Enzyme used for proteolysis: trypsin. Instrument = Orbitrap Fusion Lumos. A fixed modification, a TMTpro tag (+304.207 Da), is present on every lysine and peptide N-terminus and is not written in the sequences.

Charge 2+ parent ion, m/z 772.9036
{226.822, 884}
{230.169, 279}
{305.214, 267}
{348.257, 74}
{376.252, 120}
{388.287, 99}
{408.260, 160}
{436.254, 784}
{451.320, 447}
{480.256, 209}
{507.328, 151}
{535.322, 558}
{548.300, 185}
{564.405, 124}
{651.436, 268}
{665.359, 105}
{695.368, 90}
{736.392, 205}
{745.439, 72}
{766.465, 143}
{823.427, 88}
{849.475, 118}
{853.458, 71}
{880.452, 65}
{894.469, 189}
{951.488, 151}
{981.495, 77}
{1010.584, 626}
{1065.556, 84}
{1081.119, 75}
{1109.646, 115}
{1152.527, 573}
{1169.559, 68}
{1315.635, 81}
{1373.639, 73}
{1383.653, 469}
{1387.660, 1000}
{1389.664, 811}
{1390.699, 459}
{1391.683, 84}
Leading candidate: AW[+31.9898]AALSEFTGR
Probability: 90%
Not ruled out: none
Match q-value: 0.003
Precursor neutral mass: 1543.793 Da
Order not shown by the fragments: S6-E7, F8-R11
Interpreted peaks:
y4: 480.256
y8: 880.452
y9: 951.488
y10: 1169.559
b1: 376.252
b3: 665.359
b4: 736.392
b5: 849.475
b7: 1065.556
y10-NH3: 1152.527
a1: 348.257
cleaved tag: 305.214